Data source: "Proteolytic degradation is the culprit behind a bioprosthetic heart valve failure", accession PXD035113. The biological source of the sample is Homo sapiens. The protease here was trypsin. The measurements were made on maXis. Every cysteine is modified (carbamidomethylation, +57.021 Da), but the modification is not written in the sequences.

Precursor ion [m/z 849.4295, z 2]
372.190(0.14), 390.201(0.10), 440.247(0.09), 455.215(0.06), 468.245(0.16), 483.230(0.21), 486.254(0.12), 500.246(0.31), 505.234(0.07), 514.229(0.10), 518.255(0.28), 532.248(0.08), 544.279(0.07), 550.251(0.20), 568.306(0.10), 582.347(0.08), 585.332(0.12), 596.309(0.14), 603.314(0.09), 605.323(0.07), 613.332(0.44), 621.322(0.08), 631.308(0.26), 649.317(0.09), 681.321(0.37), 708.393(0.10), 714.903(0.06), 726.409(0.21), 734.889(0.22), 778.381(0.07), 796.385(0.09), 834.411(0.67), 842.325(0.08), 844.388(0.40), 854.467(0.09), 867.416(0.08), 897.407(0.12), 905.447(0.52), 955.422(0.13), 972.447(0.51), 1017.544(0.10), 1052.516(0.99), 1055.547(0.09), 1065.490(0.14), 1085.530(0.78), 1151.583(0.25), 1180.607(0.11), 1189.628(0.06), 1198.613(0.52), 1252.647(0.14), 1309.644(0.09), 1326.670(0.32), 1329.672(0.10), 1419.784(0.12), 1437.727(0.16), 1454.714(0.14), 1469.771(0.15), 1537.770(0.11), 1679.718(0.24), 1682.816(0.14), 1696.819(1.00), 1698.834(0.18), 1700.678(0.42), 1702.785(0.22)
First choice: SGVQQLIQYYQDQK
Chance of being right: 0.99
Modified residues: none
Molecular formula: C75H116N20O25
Error: +1.4 ppm
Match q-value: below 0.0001
From protein: Apolipoprotein F (APOF, Q13790)
Species: Homo sapiens
Observed mass: 1696.844 Da
Order not fixed by the main ion series: S1-V3, D12-K14
Identified fragments:
b4 372.19
y3 390.20
b5 500.25
y4 518.26
b6-NH3 596.31
b6 613.33
y5 681.32
b7-H2O 708.39
b7 726.41
y6 844.39
b8 854.47
y7-NH3 955.42
y7 972.45
b9 1017.54
y8 1085.53
b10 1180.61
y9 1198.61
y10-NH3 1309.64
y10 1326.67
y11-NH3 1437.73
y11 1454.71